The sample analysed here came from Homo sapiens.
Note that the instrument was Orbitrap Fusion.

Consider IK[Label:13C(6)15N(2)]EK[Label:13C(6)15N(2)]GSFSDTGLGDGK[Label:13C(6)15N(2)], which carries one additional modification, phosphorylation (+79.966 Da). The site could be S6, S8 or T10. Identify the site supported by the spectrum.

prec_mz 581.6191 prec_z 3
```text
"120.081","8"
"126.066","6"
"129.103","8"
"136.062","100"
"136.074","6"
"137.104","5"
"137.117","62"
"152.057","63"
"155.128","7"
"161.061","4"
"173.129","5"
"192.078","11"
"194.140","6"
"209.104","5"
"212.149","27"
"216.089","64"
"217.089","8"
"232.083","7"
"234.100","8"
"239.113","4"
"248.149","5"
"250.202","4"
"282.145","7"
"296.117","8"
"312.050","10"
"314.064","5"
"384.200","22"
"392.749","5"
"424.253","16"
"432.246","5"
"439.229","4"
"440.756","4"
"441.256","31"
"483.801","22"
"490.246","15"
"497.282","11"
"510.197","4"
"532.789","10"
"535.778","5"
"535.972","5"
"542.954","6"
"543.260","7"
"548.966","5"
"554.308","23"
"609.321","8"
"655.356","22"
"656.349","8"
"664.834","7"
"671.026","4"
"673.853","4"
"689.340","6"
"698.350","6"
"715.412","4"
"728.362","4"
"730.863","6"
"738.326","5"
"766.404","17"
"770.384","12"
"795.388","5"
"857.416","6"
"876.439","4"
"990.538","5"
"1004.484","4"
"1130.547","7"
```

Looking at y9 at 857.416 and y10 at 1004.484, the match is with S6, not with S8. Looking at y7 at 655.356, y8 at 770.384 and y9 at 857.416, the match is with S6, not with T10. The site is S6: IK[Label:13C(6)15N(2)]EK[Label:13C(6)15N(2)]GS[Phospho]FSDTGLGDGK[Label:13C(6)15N(2)].

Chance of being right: 90%
Competing matches: IK[Label:13C(6)15N(2)]EK[Label:13C(6)15N(2)]GSFS[Phospho]DTGLGDGK[Label:13C(6)15N(2)] - 10%
Assignments for the first candidate: 137.117 y1-H2O; 212.149 y2; 554.308 y6; 655.356 y7; 384.200 y4; 766.404 y15-H3PO4^2+; 770.384 y8; 497.282 y5; 656.349 y7 iso1; 120.081 F immonium; 155.128 y1; 857.416 y9; 698.350 y14-H3PO4^2+; 194.140 y2-H2O; 990.538 b9-H3PO4; 548.966 p-H3PO4^3+; 738.326 y14-H2O^2+; 250.202 b2; 1004.484 y10